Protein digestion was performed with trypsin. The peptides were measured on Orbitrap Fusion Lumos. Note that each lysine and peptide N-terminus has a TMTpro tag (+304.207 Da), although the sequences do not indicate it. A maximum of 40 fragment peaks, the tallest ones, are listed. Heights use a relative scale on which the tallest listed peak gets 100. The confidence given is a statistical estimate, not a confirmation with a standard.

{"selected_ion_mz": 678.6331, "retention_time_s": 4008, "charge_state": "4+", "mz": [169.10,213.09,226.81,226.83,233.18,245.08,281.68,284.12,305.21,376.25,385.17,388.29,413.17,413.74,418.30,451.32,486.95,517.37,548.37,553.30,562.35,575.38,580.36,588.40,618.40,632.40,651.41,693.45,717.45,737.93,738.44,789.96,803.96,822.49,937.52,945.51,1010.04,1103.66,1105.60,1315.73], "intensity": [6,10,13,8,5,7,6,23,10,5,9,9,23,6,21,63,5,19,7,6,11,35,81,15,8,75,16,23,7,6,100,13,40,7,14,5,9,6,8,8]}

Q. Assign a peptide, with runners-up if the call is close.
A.
#1 LVAEKNPDMPADELEK, 99%

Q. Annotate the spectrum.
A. 169.10: int. PA; 213.09: int. PD; 245.08: int. DE; 281.68: y2-H2O^2; 284.12: int. PAD; 305.21: cleaved tag; 413.17: int. PADE; 418.30: b1; 451.32: y1; 517.37: b2; 553.30: y7^2; 562.35: y2-H2O; 575.38: b5^2; 580.36: y2; 588.40: b3; 632.40: b6^2; 693.45: y3; 717.45: b4; 738.44: b8^2; 803.96: b9^2; 822.49: y4; 937.52: y5; 945.51: b12^2; 1010.04: b13^2; 1105.60: y7

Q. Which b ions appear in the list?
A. b1, b2, b3, b4, b5, b6, b8, b9, b12 and b13.

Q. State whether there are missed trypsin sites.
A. Cleavage did not occur after K5; the total is 1.

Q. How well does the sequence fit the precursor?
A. m/z calculated: 678.6331. Resulting error: 0.0 ppm.

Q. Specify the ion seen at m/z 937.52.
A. What appears at m/z 937.52 is y5, namely the last 5 residues (DELEK), charge 1+.